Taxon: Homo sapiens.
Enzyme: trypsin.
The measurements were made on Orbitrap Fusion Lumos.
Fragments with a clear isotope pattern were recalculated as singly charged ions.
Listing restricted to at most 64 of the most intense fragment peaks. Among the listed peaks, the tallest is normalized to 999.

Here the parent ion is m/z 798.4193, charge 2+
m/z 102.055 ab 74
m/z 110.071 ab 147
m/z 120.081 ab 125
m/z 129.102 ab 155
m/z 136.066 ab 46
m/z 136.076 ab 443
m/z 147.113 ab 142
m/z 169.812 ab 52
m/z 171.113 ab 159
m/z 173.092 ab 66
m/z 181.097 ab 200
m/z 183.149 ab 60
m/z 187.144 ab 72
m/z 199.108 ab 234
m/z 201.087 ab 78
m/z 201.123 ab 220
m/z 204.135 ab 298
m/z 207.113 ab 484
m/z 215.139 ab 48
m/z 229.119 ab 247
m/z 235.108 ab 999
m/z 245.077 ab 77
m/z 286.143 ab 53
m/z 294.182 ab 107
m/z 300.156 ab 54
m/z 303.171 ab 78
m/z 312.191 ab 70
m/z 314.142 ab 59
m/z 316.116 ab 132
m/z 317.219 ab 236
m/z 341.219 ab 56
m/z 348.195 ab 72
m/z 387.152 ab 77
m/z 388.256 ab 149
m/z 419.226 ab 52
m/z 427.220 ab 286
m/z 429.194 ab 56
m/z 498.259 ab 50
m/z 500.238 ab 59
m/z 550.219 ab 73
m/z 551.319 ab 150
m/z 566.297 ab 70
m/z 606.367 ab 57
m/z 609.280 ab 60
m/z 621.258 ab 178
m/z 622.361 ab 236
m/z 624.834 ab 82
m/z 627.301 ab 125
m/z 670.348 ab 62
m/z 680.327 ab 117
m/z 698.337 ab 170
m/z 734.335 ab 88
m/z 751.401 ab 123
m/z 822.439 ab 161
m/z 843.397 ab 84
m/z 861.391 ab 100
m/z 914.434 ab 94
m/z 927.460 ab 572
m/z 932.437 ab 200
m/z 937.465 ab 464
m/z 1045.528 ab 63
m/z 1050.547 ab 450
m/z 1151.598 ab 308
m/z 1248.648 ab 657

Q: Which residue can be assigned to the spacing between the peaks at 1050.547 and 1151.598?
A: Observed 101.051, residue mass 101.048, matched to threonine (T).

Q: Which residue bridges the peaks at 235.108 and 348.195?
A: Gap 113.087: leucine or isoleucine (L/I), residue mass 113.084.

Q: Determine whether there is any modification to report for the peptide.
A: Nope.

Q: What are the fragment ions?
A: 147.113: y1; 204.135: y2; 317.219: y3; 388.256: y4; 551.319: y5; 622.361: y6; 751.401: y7; 822.439: y8; 937.465: y9; 1050.547: y10; 1151.598: y11; 1248.648: y12; 624.834: y12^2; 235.108: b2; 348.195: b3; 1045.528: b10; 129.102: y1-H2O; 207.113: a2; 171.113: int(IG); 173.092: int(AE-CO); 181.097: int(PT-H2O); 187.144: int(TI-CO); 199.108: int(PT); 201.087: int(AE); 201.123: int(ID-CO); 215.139: int(TI); 229.119: int(ID); 294.182: int(IPT-H2O); 300.156: int(IDA); 312.191: int(IPT); 316.116: int(DAE); 387.152: int(DAEA); 427.220: int(PTID); 498.259: int(PTIDA); 627.301: int(PTIDAE); 102.055: imm E; 136.076: imm Y

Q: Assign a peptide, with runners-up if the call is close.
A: {"YAIPTIDAEAYAIGK": "firm"}

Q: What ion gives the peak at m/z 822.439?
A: The signal at m/z 822.439 is annotated y8: the last 8 residues (AEAYAIGK), charge 1+.

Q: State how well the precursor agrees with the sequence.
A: A theoretical m/z of 798.4194 puts the error at -0.1 ppm.

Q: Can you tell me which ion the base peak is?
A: The ion b2 gives the peak at m/z 235.108; it corresponds to the first 2 residues (YA), charge 1+.

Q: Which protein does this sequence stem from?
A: E3 ubiquitin-protein ligase RBBP6 (RBBP6, Q7Z6E9), residues 218 to 232.